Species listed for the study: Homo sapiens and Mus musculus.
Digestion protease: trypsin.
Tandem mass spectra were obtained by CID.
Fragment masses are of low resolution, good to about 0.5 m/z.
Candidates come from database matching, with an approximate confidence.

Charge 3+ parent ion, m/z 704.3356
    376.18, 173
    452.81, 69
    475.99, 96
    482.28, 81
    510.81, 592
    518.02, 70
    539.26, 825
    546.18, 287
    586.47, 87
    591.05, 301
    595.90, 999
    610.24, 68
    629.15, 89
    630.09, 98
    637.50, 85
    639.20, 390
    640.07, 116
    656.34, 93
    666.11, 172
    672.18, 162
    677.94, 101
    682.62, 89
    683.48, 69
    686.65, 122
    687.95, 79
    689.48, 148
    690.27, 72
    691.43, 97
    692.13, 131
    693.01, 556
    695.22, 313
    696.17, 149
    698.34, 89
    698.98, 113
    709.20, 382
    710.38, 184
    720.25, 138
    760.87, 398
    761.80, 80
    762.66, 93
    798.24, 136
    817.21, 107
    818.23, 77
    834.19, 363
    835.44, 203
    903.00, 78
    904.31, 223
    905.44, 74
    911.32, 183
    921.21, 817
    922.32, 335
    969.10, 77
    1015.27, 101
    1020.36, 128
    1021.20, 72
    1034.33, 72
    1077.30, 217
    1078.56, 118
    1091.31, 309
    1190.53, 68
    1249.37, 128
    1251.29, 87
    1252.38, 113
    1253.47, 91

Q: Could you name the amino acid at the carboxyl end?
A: Arginine, i.e. R.

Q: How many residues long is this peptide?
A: Residues: 16.

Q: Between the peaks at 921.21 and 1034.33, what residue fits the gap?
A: Between the peaks lies a gap of 113.12, matching leucine or isoleucine (L/I), for which the residue mass is 113.08.

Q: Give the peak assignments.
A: 475.99 [y3]; 591.05 [y4]; 720.25 [y5]; 834.19 [y6]; 921.21 [y7]; 1034.33 [y8]; 1091.31 [y9]; 709.20 [b4]; 1020.36 [b7]; 510.81 [b7++]; 1077.30 [b8]; 539.26 [b8++]; 639.20 [b10++]; 760.87 [b12++]; 911.32 [b14++]; 969.10 [b15++]; 817.21 [y6-NH3]; 904.31 [b6-NH3]; 546.18 [b3 or y9++]; 595.90 [b9++ or y10++]; 698.34 [precursor-H2O+++]; 710.38 [b4 isotope]; 905.44 [b6-NH3 isotope]; 922.32 [y7 isotope]; 1021.20 [b7 isotope]

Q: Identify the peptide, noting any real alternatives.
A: [TMT6plex]-SQTYPDVGLSNEDWDR (0.99)